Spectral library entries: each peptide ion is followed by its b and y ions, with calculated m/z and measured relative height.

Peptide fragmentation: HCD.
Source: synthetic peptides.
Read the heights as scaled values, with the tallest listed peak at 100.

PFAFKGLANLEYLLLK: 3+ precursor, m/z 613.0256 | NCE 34
    147.11 92 "y1"
    245.13 95 "b2"
    260.20 94 "y2"
    316.17 53 "b3"
    324.68 3 "b6++"
    325.22 3 "y5++"
    373.28 64 "y3"
    381.22 8 "b7++"
    416.74 19 "b8++"
    446.28 6 "y7++"
    463.23 24 "b4"
    473.76 13 "b9++"
    486.36 38 "y4"
    530.30 15 "b10++"
    591.33 11 "b5"
    594.82 41 "b11++"
    648.35 11 "b6"
    649.43 79 "y5"
    676.36 33 "b12++"
    687.92 54 "y12++"
    732.90 4 "b13++"
    761.46 39 "y13++"
    778.47 100 "y6"
    789.44 5 "b14++"
    796.97 57 "y14++"
    832.47 25 "b8"
    870.51 59 "y15++"
    891.55 44 "y7"
    946.51 21 "b9"
    1005.60 38 "y8"
    1059.60 7 "b10"
    1076.64 33 "y9"
    1188.64 11 "b11"
    1246.74 55 "y11"
    1351.70 7 "b12"
    1374.84 6 "y12"
    1464.79 4 "b13"

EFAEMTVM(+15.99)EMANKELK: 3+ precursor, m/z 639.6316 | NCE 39
    147.11 100 "y1"
    260.20 52 "y2"
    277.12 10 "b2"
    389.24 7 "y3"
    517.33 9 "y4"
    555.27 10 "y9++"
    631.38 7 "y5"
    702.41 14 "y6"
    833.45 12 "y7"
    962.50 10 "y8"
    1109.53 13 "y9"

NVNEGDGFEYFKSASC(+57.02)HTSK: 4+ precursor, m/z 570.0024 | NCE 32
    147.11 72 "y1"
    214.12 73 "b2"
    234.14 21 "y2"
    328.16 14 "b3"
    335.19 37 "y3"
    439.20 11 "y8++"
    439.21 11 "y11+++"
    472.25 15 "y4"
    503.24 42 "y9++"
    576.78 46 "y10++"
    658.31 93 "y11++"
    719.31 50 "y6"
    722.83 78 "y12++"
    790.35 41 "y7"
    796.36 15 "y13++"
    824.87 42 "y14++"
    877.38 95 "y8"
    882.39 19 "y15++"
    903.38 17 "b16++"
    910.90 100 "y16++"
    1005.48 42 "y9"
    1152.55 15 "y10"

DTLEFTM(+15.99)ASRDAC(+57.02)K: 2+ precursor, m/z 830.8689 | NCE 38
    147.11 29 "y1"
    217.08 100 "b2"
    307.14 37 "y2"
    330.17 41 "b3"
    378.18 23 "y3"
    459.21 45 "b4"
    493.21 19 "y4"
    528.23 7 "y9++"
    601.77 9 "y10++"
    649.31 12 "y5"
    666.29 9 "y11++"
    722.83 5 "y12++"
    736.34 36 "y6"
    807.38 70 "y7"
    954.41 25 "y8"
    1055.46 40 "y9"
    1202.53 30 "y10"
    1283.56 7 "b11"
    1331.57 15 "y11"
    1444.66 5 "y12"

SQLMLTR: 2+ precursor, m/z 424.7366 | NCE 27
    175.12 5 "y1"
    216.10 52 "b2"
    260.65 1 "y4++"
    276.17 6 "y2"
    317.19 1 "y5++"
    329.18 9 "b3"
    381.22 1 "y6++"
    389.25 17 "y3"
    460.22 1 "b4"
    520.29 45 "y4"
    633.38 100 "y5"
    761.43 1 "y6"

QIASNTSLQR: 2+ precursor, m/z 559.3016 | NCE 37
    175.12 21 "y1"
    242.15 9 "b2"
    302.67 1 "y5++"
    303.18 9 "y2"
    313.19 3 "b3"
    416.26 10 "y3"
    503.29 22 "y4"
    514.26 1 "b5"
    604.34 25 "y5"
    615.31 1 "b6"
    718.38 23 "y6"
    805.42 40 "y7"
    876.45 100 "y8"
    989.54 6 "y9"

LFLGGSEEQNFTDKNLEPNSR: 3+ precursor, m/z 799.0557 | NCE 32
    175.12 22 "y1"
    261.16 88 "b2"
    473.25 100 "y4"
    602.29 33 "y5"
    715.37 18 "y6"
    781.88 9 "y13++"
    829.42 25 "y7"
    846.40 11 "y14++"
    954.44 13 "y16++"
    957.51 26 "y8"
    982.95 24 "y17++"
    1011.46 79 "y18++"
    1068.00 38 "y19++"
    1072.54 16 "y9"
    1173.59 25 "y10"
    1320.65 17 "y11"
    1434.70 9 "y12"